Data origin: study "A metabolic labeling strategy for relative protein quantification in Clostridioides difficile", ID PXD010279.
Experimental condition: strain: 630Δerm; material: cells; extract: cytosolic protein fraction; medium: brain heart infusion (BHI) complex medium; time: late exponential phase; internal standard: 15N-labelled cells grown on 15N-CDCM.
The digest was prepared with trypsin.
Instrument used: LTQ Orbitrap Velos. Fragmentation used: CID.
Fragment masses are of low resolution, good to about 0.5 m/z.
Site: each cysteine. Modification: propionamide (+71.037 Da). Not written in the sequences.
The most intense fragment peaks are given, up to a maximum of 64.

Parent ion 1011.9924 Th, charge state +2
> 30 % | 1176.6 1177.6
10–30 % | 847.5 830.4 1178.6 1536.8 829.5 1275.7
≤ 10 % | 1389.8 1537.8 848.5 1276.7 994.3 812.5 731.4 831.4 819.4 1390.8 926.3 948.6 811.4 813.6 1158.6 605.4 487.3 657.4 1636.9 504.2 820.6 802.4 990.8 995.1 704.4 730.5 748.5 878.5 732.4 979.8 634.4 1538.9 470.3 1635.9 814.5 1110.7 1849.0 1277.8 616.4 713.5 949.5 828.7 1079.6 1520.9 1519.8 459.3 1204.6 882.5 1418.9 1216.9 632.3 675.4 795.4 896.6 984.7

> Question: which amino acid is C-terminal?
R = arginine.

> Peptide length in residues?
18 residues in total.

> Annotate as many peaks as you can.
1176.6 [y10] | 1177.6 [y10 isotope] | 847.5 [b8] | 830.4 [b8-NH3] | 1536.8 [y13] | 829.5 [b8-H2O] | 1275.7 [y11] | 1389.8 [y12] | 1537.8 [y13 isotope] | 848.5 [b8 isotope] | 1276.7 [y11 isotope] | 731.4 [b7-NH3] | 831.4 [b8-NH3 isotope] | 948.6 [y8] | 1158.6 [y10-H2O] | 605.4 [y5] | 704.4 [y6] | 732.4 [b7-NH3 isotope] | 1849.0 [b17] | 949.5 [y8 isotope] | 1204.6 [b11]

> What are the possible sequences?
TASQVFNVPMEDVTSELR (very high)